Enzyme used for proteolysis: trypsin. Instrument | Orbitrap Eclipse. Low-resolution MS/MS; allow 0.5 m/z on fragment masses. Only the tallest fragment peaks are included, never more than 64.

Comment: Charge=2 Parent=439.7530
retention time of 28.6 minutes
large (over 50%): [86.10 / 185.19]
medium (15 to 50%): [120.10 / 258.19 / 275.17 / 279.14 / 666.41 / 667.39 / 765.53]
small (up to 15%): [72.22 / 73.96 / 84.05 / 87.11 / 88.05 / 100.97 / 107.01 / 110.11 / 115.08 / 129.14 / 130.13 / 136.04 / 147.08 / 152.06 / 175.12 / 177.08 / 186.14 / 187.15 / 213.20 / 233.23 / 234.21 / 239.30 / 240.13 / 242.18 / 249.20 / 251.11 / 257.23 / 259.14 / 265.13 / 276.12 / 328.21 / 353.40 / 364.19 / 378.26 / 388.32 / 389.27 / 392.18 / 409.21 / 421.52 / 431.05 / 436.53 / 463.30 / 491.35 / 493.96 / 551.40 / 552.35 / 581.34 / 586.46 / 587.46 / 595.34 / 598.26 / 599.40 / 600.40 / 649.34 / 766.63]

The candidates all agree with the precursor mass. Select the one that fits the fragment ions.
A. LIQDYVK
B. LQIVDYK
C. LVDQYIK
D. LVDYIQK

Candidate D. Per candidate, the matched b and y ions number 3 for A, 3 for B, 7 for C and 10 for D.

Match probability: 0.99
Annotated peaks:
72.22  V immonium
129.14  y1-H2O
136.04  Y immonium
147.08  y1
185.19  a2
213.20  b2
257.23  y2-H2O
258.19  y2-NH3
275.17  y2
328.21  b3
388.32  y3
463.30  a4
491.35  b4
551.40  y4
586.46  b5-H2O
649.34  y5-NH3
666.41  y5
667.39  y5 M+1
765.53  y6
766.63  y6 M+1